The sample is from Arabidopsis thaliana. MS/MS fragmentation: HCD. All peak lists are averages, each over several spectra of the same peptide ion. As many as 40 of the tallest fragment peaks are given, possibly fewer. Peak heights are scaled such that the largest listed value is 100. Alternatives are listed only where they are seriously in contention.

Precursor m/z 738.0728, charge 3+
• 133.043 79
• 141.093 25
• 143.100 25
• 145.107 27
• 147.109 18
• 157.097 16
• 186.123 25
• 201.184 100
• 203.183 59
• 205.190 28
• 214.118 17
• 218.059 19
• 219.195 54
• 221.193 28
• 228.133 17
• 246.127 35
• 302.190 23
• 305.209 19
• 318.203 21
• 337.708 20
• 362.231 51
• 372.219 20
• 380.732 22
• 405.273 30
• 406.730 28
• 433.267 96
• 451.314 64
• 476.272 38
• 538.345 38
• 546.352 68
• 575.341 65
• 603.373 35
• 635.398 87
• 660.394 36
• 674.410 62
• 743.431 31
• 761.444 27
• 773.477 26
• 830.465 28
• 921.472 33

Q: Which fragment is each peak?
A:
451.314 y1 +K(itraq8)
538.345 y2 +S
635.398 y3 +P
318.203 y3(2+)
362.231 b1 +(itraq8)-G
433.267 b2 +A
546.352 b3 +L
603.373 b4 +G
660.394 b5 +G
761.444 b6 +T
921.472 b7 +C(cam)
743.431 b6-18
405.273 a2
157.097 internal VG
186.123 internal NV-28
214.118 internal NV
218.059 internal GC(cam)
228.133 internal LN
133.043 Imm-C(cam)
305.209 tag ion

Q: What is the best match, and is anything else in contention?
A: (itraq8)-GALGGTC(cam)LNVGC(cam)IPSK(itraq8)
Assignment confidence: secure

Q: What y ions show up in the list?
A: y1, y2 and y3.

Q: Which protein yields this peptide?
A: Dihydrolipoyl dehydrogenase 1, mitochondrial (LPD1, Q9M5K3), residues 76 to 91; the same sequence is also encoded elsewhere (other genes: 1).